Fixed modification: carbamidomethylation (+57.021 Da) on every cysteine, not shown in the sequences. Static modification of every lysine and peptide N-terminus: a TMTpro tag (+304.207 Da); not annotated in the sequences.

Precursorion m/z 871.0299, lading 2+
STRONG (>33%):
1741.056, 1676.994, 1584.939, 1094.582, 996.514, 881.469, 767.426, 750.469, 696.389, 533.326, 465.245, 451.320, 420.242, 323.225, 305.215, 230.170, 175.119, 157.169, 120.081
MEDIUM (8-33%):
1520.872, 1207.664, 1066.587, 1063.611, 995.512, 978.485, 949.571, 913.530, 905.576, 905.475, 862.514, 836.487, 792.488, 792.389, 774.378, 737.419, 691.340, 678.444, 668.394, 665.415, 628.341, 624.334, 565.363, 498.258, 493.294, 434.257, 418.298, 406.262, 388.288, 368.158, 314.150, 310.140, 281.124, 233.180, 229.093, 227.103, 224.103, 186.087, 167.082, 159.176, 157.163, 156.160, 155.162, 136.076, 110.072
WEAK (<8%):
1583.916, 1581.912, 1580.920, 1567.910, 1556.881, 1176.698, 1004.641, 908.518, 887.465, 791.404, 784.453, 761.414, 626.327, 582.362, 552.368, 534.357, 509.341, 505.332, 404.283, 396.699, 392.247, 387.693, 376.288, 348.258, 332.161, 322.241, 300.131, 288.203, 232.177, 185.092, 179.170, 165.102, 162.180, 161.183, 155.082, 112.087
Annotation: {"p": 1741.06, "y1": 451.32, "cleaved tag": 305.22, "b4": 737.42, "b5": 836.49, "y2": 565.36, "b3": 624.33, "b7": 1063.61, "b6": 949.57, "b1": 406.26, "y4": 792.49, "y5": 905.58, "y3": 678.44, "b2": 493.29, "p-NH3 2+": 862.51, "b8": 1176.70, "y6": 1004.64}
Candidate peptides: {"TSMIVLNINK": 0.90}
Formula: C65[13C]14H139N15[15N]4O21S
Calculated mass: 1740.0465 Da
Error: -0.7 ppm
Intensity explained: 22%
Backbone bonds with an ion: 9 of 9
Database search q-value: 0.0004
Precursor neutral mass: 1740.045 Da
Order not shown by the fragments: none

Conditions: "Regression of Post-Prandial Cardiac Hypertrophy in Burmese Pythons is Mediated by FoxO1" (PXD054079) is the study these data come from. The sample under study is from Python bivittatus. Experimental condition: material: heart ventricle tissue; mixed: pooled feeding timepoints (TMT multiplex). Proteolysis: trypsin. Instrument for these spectra: Q Exactive HF-X. Note that fragments of known charge are reported as if singly charged.